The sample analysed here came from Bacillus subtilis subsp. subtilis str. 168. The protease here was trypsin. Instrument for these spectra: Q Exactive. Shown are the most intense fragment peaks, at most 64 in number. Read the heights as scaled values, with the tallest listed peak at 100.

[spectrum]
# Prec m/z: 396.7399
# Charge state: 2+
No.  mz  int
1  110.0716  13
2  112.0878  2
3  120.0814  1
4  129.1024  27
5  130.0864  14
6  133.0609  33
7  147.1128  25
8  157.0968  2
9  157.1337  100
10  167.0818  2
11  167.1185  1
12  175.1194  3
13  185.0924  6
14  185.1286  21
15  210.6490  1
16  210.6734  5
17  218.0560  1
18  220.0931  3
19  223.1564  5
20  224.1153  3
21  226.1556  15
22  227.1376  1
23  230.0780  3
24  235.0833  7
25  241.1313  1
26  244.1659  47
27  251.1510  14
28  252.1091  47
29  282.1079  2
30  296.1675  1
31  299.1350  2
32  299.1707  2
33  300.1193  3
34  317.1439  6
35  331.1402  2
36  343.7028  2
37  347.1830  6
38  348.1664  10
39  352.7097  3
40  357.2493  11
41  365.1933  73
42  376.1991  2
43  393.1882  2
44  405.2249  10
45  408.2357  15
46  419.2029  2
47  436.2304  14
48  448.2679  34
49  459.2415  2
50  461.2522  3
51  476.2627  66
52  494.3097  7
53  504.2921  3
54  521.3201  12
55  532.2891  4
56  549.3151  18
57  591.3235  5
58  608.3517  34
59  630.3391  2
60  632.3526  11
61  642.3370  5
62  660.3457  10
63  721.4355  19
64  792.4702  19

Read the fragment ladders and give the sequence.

The precursor sits at m/z 396.7399 with charge 2+, so the neutral mass is 791.465 Da.

Reading the y ions from the C-terminus, with water plus a proton (19.018) as the start:
y1 147.1128: +128.0950 = K
y2 244.1659: +97.0531 = P
y3 357.2493: +113.0834 = L/I
y4 494.3097: +137.0604 = H
y5 608.3517: +114.0420 = N
y6 721.4355: +113.0838 = L/I
How far from the last y ion to MH+? 71.04 = A

Stepping through the b ions from the N-terminus, beginning from a proton (1.007):
b2 185.1286: +184.1213 = a gap (could be A + L/I, in either order)
b3 299.1707: +114.0421 = N
b4 436.2304: +137.0597 = H
b5 549.3151: +113.0847 = L/I
Beyond the last b ion, up to the whole peptide (MH+, less water): 225.15 = a gap (could be K + P, in either order)

The match is the peptide ALNHLPK. Its calculated mass is 791.465 Da. Caveat: nothing in these steps tells L from I.

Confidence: firm
Marked peaks: 157.13 (a2); 365.19 (internal LNH); 244.17 (y2); 252.11 (internal NH); 608.35 (y5); 129.10 (y1-18); 147.11 (y1); 185.13 (b2); 721.44 (y6); 792.47 (precursor); 549.32 (b5); 226.16 (y2-18); 408.24 (a4); 436.23 (b4); 251.15 (internal HL); 130.09 (y1-17); 110.07 (H immonium); 521.32 (a5); 357.25 (y3); 494.31 (y4); 223.16 (internal HL-28); 591.32 (y5-17); 532.29 (b5-17); 224.12 (internal NH-28); 352.71 (y6-17(2+)); 419.20 (b4-17); 299.17 (b3); 167.12 (b2-18); 227.14 (y2-17); 296.17 (y5-17(2+))